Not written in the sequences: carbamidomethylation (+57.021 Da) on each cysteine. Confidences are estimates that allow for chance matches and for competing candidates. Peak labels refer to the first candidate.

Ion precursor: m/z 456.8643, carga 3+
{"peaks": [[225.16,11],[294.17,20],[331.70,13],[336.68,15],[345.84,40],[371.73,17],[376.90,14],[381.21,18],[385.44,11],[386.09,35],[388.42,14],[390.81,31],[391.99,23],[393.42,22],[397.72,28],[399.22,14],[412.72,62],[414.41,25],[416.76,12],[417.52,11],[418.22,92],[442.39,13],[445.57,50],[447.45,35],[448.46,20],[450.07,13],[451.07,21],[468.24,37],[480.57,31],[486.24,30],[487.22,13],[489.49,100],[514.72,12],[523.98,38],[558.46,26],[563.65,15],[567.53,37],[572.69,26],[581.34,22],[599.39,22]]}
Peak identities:
225.16	b2
294.17	b3-H3PO4
336.68	b7-H3PO4++
381.21	y3-H2O
386.09	b7++
393.42	b8-H3PO4++
399.22	y3
442.39	b8++
451.07	precursor-H2O+++
486.24	y4
487.22	y4 M+1
489.49	y9++
523.98	y10-H3PO4++
567.53	y11-H3PO4++
572.69	y10++
581.34	y5-H2O
599.39	y5
Plausible peptides:
* HSS(+79.97)PSGHLSHSR	55%
* HSSPS(+79.97)GHLSHSR	35%
Species: Mus musculus
Precursor neutral mass: 1367.571 Da

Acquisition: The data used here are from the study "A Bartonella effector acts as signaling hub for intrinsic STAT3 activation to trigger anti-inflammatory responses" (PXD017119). Source organism: Mus musculus. Reduction/alkylation, Lys-C and trypsin digestion, C18 desalting, TiO2 phosphopeptide enrichment, LC-MS/MS on LTQ Orbitrap Elite. Sample details: strain: JAWS II; extract: TiO2 phosphopeptide enrichment. The instrument in this experiment was LTQ Orbitrap Elite. Fragment m/z values are accurate only to about 0.5.